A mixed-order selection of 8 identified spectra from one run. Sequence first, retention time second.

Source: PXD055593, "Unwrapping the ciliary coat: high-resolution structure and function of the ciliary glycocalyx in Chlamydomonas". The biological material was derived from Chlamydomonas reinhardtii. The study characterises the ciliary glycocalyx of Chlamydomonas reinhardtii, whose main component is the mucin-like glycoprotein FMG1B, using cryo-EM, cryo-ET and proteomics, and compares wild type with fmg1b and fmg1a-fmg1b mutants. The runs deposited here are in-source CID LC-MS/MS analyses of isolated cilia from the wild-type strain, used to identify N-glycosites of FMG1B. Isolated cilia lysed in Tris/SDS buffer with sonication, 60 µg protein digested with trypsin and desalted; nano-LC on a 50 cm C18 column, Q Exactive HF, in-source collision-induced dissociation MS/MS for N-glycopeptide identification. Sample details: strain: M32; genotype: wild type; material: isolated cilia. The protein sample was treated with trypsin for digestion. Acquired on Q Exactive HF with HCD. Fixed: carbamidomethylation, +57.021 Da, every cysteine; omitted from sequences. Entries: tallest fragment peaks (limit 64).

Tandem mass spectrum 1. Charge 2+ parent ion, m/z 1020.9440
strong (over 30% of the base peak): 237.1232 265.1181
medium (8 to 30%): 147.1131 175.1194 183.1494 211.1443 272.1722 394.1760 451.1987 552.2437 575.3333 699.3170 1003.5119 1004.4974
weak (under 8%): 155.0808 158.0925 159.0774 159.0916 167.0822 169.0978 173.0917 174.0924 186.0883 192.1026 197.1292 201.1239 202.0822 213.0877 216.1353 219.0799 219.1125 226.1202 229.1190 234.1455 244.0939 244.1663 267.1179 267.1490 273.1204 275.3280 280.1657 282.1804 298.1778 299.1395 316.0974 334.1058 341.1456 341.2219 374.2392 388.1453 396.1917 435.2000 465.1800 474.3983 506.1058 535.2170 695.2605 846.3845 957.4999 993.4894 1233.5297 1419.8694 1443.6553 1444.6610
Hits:
* TYMSDPISNADFFTGCSK, 0.99
Fragment assignments: 147.11 [y1], 234.15 [y2], 394.18 [y3], 451.20 [y4], 552.24 [y5], 699.32 [y6], 846.38 [y7], 1233.53 [y11], 1443.66 [y13], 265.12 [b2], 695.26 [b6], 216.14 [y2-H2O], 535.22 [y5-NH3], 465.18 [b4-H2O], 237.12 [a2], 158.09 [int NA-CO], 159.08 [int TG], 183.15 [int PI-CO], 186.09 [int NA], 201.12 [int IS], 202.08 [int SN], 211.14 [int PI], 213.09 [int DP], 219.08 [int MS], 273.12 [int SNA], 280.17 [int PIS-H2O], 298.18 [int PIS], 316.10 [int MSD-H2O], 334.11 [int MSD], 388.15 [int SNAD], 396.19 [int FFT], 1444.66 [y13 isotope]
Retention time: 134.5 min

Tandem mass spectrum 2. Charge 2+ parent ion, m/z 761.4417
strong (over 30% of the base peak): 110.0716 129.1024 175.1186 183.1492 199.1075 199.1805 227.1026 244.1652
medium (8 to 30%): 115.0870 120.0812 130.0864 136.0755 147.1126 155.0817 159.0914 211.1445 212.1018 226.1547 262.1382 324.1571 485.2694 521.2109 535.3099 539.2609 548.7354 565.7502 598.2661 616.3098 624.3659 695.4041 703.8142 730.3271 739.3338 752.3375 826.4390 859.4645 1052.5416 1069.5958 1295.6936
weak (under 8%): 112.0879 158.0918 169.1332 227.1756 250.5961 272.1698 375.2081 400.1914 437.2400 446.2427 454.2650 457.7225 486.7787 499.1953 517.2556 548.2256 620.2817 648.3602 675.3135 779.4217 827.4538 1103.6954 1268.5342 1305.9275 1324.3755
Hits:
* LLPEPIKDVAAMPK, 0.99
Fragment assignments: 147.11 [y1], 244.17 [y2], 375.21 [y3], 446.24 [y4], 859.46 [y8], 486.78 [y9++], 1069.60 [y10], 535.31 [y10++], 1295.69 [y12], 648.36 [y12++], 227.18 [b2], 129.10 [y1-H2O], 130.09 [y1-NH3], 226.15 [y2-H2O], 199.18 [a2], 324.16 [int PEP], 437.24 [int LPEP], 454.27 [int PIKD]
Retention time: 116.6 min

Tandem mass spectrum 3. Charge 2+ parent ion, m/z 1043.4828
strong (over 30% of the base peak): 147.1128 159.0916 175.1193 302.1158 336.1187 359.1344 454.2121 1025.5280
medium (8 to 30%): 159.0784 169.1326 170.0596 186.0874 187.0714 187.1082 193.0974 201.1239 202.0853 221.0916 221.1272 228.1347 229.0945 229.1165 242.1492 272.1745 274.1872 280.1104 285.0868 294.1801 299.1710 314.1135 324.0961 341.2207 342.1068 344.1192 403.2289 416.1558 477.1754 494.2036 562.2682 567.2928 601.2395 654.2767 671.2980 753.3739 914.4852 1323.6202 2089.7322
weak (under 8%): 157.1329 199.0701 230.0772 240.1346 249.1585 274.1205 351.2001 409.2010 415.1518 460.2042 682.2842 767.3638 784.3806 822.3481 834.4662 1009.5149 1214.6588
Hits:
* WDGYLQGVANNDWICFK, 0.99
Fragment assignments: 147.11 [y1], 294.18 [y2], 454.21 [y3], 567.29 [y4], 753.37 [y5], 1323.62 [y11], 302.12 [b2], 359.13 [b3], 274.12 [a2], 228.13 [int GVA], 299.17 [int LQG], 336.12 [int DGY], 344.12 [int NND], 416.16 [int NDW], 460.20 [int WIC], 159.09 [imm W]
Retention time: 161.3 min

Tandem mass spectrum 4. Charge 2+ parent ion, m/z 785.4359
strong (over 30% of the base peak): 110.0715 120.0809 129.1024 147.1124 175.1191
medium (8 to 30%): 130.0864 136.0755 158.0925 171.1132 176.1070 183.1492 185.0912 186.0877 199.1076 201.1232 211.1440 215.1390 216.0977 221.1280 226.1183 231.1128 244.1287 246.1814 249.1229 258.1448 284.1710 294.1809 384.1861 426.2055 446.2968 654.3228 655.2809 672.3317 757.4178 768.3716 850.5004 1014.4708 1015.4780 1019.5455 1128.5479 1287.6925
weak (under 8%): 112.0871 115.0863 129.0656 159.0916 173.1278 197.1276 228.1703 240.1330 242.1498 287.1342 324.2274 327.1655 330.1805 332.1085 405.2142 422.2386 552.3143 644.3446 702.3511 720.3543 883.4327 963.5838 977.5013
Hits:
* FTDDKLSGLFSIVK, 0.99
Fragment assignments: 147.11 [y1], 246.18 [y2], 446.30 [y4], 850.50 [y8], 963.58 [y9], 249.12 [b2], 720.35 [b6], 129.10 [y1-H2O], 130.09 [y1-NH3], 228.17 [y2-H2O], 231.11 [b2-H2O], 702.35 [b6-H2O], 654.32 [b12-NH3++], 221.13 [a2], 240.13 [int LSG-H2O], 258.14 [int LSG], 332.11 [int TDD], 405.21 [int SGLF], 120.08 [imm F]
Retention time: 148.4 min

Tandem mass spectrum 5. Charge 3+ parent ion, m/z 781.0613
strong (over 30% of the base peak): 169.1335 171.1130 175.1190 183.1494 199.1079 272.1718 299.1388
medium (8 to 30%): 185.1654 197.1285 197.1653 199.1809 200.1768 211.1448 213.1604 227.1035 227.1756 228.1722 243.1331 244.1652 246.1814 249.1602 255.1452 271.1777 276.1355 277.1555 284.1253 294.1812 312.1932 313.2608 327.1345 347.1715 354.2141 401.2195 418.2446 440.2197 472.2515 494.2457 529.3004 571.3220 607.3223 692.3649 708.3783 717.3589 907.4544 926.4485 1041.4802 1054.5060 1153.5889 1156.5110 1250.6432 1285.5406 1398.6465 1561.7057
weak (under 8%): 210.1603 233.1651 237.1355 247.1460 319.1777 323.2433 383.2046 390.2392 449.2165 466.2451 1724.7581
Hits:
* KVILYYYLEDDSMHVAEPR, 0.99
Fragment assignments: 175.12 [y1], 272.17 [y2], 401.22 [y3], 472.25 [y4], 571.32 [y5], 708.38 [y6], 926.45 [y8], 1041.48 [y9], 1156.51 [y10], 1285.54 [y11], 1398.65 [y12], 1561.71 [y13], 1724.76 [y14], 228.17 [b2], 255.15 [y2-NH3], 383.20 [y3-H2O], 277.16 [y5-H2O++], 210.16 [b2-H2O], 211.14 [b2-NH3], 323.24 [b3-H2O], 200.18 [a2], 313.26 [a3], 390.24 [int ILY], 440.22 [int LYY]
Another precursor seems to contribute: TPLPVFGGTYGPEVK (2+, m/z 781.42): 199.11 [b2], 246.18 [y2], 312.19 [b3], 529.30 [y5], 692.36 [y6], 907.45 [y9], 1153.59 [y11], 1250.64 [y12]
Retention time: 131.0 min

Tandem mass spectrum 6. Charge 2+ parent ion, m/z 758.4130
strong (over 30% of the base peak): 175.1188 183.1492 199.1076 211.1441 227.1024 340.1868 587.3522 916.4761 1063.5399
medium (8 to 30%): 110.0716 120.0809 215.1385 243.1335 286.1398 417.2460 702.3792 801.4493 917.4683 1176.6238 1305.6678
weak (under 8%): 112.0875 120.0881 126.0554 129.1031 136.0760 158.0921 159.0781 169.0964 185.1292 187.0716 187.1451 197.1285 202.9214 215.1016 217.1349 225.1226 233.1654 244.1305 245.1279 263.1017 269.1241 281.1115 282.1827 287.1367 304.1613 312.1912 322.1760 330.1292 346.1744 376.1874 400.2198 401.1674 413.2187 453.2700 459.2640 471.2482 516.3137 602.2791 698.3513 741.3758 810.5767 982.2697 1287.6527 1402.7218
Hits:
* LPELFDVDAVIER, 0.99
Fragment assignments: 175.12 [y1], 304.16 [y2], 417.25 [y3], 516.31 [y4], 587.35 [y5], 702.38 [y6], 801.45 [y7], 916.48 [y8], 1063.54 [y9], 1176.62 [y10], 1305.67 [y11], 1402.72 [y12], 211.14 [b2], 340.19 [b3], 453.27 [b4], 158.09 [y1-NH3], 287.14 [y2-NH3], 400.22 [y3-NH3], 1287.65 [y11-H2O], 322.18 [b3-H2O], 183.15 [a2], 312.19 [a3], 159.08 [int DA-CO], 187.07 [int DA], 199.11 [int PE-CO], 215.10 [int DV], 215.14 [int EL-CO], 225.12 [int EL-H2O], 227.10 [int PE], 243.13 [int EL], 263.10 [int FD], 286.14 [int VDA], 330.13 [int DVD], 376.19 [int LFD], 401.17 [int DVDA], 602.28 [int PELFD], 112.09 [imm R-NH3], 120.08 [imm F]
Retention time: 166.5 min

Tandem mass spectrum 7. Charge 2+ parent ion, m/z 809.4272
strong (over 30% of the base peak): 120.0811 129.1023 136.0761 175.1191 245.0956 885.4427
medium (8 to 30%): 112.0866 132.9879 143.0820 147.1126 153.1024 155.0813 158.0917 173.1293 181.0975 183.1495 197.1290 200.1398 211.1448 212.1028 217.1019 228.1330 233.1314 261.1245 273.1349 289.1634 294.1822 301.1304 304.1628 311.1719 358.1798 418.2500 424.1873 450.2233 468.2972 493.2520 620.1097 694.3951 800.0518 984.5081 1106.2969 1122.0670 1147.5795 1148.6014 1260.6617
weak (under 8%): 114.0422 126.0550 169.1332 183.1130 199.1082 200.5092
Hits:
* LPM(+15.99)LYVPNVAAEER, 0.99
Fragment assignments: 175.12 [y1], 304.16 [y2], 885.44 [y8], 984.51 [y9], 1147.58 [y10], 1260.66 [y11], 211.14 [b2], 358.18 [b3], 158.09 [y1-NH3], 294.18 [b3-CH4SO], 183.15 [a2], 143.08 [int AA], 169.13 [int VP-CO], 197.13 [int VP], 212.10 [int PN], 217.10 [int PM(+15.99)-CO], 245.10 [int PM(+15.99)], 311.17 [int VPN], 112.09 [imm R-NH3], 136.08 [imm Y]
Retention time: 132.1 min

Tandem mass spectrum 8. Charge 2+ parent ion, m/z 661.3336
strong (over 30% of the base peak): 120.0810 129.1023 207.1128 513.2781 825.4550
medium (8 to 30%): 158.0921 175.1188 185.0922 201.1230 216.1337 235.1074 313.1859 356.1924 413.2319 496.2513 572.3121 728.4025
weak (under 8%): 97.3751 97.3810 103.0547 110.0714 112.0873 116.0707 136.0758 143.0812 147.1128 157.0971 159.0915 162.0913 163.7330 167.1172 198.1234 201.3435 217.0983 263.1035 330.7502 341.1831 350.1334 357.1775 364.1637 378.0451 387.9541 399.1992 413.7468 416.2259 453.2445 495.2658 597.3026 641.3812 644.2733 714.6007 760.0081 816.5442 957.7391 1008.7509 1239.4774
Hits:
* FSFDPSKPPGSR, 0.99
Fragment assignments: 175.12 [y1], 416.23 [y4], 513.28 [y5], 728.40 [y7], 825.46 [y8], 413.23 [y8++], 235.11 [b2], 158.09 [y1-NH3], 399.20 [y4-NH3], 495.27 [y5-H2O], 496.25 [y5-NH3], 356.19 [y7-NH3++], 217.10 [b2-H2O], 364.16 [b3-H2O], 207.11 [a2], 157.10 [int PS-CO], 185.09 [int PS], 198.12 [int SK-H2O], 216.13 [int SK], 263.10 [int FD], 313.19 [int PSK], 350.13 [int SFD], 112.09 [imm R-NH3], 120.08 [imm F]
Retention time: 83.8 min